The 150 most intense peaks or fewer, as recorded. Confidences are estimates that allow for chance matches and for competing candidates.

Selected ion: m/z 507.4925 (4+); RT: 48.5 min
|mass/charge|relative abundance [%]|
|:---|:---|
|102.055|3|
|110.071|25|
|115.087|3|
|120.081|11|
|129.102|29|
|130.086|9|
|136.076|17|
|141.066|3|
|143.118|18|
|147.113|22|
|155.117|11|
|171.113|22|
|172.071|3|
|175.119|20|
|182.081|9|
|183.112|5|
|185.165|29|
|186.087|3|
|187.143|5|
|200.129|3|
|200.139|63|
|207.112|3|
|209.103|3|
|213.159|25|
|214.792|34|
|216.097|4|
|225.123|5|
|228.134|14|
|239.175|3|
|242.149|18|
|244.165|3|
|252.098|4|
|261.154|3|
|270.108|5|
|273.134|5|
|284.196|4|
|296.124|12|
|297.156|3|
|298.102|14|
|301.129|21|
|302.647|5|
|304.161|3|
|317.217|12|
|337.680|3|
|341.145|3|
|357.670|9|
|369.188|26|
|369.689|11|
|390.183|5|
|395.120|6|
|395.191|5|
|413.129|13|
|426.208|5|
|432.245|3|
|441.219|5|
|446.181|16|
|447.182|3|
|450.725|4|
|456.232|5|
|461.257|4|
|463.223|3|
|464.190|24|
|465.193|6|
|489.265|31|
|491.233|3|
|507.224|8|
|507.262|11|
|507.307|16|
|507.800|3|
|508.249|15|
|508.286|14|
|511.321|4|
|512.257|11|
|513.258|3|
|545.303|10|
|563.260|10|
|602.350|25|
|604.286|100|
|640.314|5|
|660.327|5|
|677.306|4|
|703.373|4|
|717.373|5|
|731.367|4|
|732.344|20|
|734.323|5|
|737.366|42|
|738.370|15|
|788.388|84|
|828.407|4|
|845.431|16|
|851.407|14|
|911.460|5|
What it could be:
1) HYYVGGGNNTLNPQAHER, 99%
Modified residues: none
Calculated monoisotopic mass: 2025.9405 Da
Precursor mass error: +0.2 ppm
Share of listed intensity explained: 26%
Bonds covered: 12 of 17
Residues the ladder does not order: H1-Y2, N8-L11
Fragment assignments: 737.366 y6, 369.188 y6++, 110.071 imm(H), 464.190 b3, 301.129 b2, 175.119 y1, 136.076 imm(Y), 446.181 b3-H2O, 738.370 y6 13C, 851.407 y7, 512.257 y4, 369.689 y6++ 13C, 563.260 b4, 465.193 b3 13C, 441.219 y3, 273.134 a2, 734.323 b7, 426.208 y7++, 640.314 y5, 677.306 b6, 513.258 y4 13C, 297.156 int. PQA, 172.071 int. GGG, 447.182 b3-H2O 13C, 304.161 y2, 102.055 imm(E)

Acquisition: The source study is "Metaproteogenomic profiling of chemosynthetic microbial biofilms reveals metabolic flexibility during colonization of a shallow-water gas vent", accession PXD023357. Conditions of this sample: organism: microbial mat metagenome (Epsilon- and Gammaproteobacteria); material: filamentous microbial biofilm; setting: shallow-water marine gas vent, about 3 m depth; extract: total protein, Laemmli buffer and urea, in-gel trypsin digest; method: label-free nanoLC-MS/MS, C18, Q Exactive HF, data-dependent acquisition. Digestion: trypsin.